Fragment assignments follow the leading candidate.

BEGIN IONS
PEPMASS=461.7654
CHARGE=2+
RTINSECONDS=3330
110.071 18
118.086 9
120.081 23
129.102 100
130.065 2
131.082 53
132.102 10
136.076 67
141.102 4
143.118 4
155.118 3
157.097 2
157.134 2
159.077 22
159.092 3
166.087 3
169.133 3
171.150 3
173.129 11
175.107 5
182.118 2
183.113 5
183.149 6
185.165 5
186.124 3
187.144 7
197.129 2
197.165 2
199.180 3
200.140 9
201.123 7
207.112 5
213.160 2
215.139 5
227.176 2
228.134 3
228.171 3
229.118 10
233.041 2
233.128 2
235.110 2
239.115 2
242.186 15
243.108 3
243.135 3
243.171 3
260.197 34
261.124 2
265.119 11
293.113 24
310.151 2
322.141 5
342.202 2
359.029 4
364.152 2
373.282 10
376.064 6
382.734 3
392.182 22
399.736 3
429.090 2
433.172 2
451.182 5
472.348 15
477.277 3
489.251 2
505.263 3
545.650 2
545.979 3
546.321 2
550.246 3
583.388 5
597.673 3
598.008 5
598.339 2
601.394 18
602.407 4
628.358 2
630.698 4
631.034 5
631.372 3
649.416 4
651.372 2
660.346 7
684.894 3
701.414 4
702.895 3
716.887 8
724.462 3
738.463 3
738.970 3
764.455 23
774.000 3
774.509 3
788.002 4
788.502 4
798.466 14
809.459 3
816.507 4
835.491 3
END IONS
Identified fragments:
- 132.102: y1 +L
- 260.197: y2 +K
- 373.282: y3 +I
- 472.348: y4 +V
- 601.394: y5 +E
- 764.455: y6 +Y
- 382.734: y6++
- 835.491: y7 +A
- 159.077: b2 +SA
- 322.141: b3 +Y
- 451.182: b4 +E
- 550.246: b5 +V
- 242.186: y2-H2O
- 243.171: y2-NH3
- 583.388: y5-H2O
- 433.172: b4-H2O
- 131.082: a2
- 342.202: int. EVI
- 364.152: int. AYE
- 392.182: int. YEV
- 505.263: int. YEVI
- 136.076: Imm-Y
Leading candidate: SAYEVIKL
Match confidence: confident, 99%
Modified residues: none; Calculated mass: 921.5171 Da; Mass error: -1.0 ppm; Explained intensity: 41%; Bonds covered: 7 of 7; Measured neutral mass: 921.516 Da; Stretches of unproven order: none

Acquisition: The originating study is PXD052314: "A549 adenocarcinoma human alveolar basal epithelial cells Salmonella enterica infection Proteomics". The study's record names Escherichia coli and Homo sapiens. Experimental condition: strain: A549; material: cells. There was no protease digestion in this experiment. Acquisition details: instrument Orbitrap Exploris 480, fragmentation HCD.